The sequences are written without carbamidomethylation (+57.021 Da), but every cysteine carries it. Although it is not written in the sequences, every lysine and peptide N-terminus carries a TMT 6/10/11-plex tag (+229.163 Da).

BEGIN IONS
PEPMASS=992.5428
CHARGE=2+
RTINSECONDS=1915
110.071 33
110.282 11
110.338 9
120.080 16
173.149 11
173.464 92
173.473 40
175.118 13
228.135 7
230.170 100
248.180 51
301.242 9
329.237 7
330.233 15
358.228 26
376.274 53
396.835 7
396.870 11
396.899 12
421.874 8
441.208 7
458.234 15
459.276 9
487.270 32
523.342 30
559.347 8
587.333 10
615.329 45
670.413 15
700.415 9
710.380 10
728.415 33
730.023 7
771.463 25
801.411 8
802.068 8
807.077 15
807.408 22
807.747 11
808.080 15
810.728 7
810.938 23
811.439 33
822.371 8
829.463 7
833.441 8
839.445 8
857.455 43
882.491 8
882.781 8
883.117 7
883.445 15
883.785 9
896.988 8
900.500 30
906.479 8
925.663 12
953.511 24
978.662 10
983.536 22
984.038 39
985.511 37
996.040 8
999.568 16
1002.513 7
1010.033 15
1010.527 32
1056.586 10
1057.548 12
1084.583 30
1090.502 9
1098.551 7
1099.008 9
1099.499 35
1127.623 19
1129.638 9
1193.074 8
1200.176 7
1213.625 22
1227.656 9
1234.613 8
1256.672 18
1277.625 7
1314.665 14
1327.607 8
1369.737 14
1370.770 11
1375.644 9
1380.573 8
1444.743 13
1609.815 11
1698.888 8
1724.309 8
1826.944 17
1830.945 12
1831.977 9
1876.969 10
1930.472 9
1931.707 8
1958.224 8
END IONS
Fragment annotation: y1 376.27, y2 523.34, y3 670.41, y4 771.46, y5 900.50, y6 999.57, y7 1127.62, y8 1256.67, y9 1369.74, b1 358.23, b2 487.27, b3 615.33, b4 728.42, b5 857.46, b6 985.51, b7 1084.58, b8 1213.63, b9 1314.67, y5-H2O 882.49, y11-NH3 1609.82, b5-H2O 839.45, a1 330.23, a2 459.28, a3 587.33, a4 700.42, a5 829.46, a7 1056.59, parent-H2O++ 983.54, parent-NH3++ 984.04, Imm-F 120.08, intact tag 230.17
Best match: QEQLEQVETFFK, very strong, 99%
Modified residues: only the fixed ones
Formula: C85[13C]8H144N18[15N]2O27
Monoisotopic mass: 1983.0719 Da
Error: -0.4 ppm
Bonds covered: 11 of 11
Protein: Aminopeptidase (CTHT_0067310, G0SGR7)
Residues: 831-842
Organism: Chaetomium thermophilum
Measured neutral mass: 1983.071 Da
Stretches of unproven order: none

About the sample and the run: Sample source (organism): Thermochaetoides thermophila. Mycelium ground in liquid nitrogen, phenol extraction, trypsin digestion, TMT-10plex labelling, high-pH reversed-phase fractionation; HILIC glycopeptide enrichment with PNGase F deglycosylation; nanoLC-MS/MS data-dependent acquisition on Orbitrap. Recorded for this sample: strain: CGMCC 3.17990; material: mycelium; medium: CCM medium; time: 3 days growth; temperature: 30, 50 and 55 °C mixed in one TMT set; fraction: 15. Digestion: trypsin. Which instrument and fragmentation? Q Exactive Plus and HCD.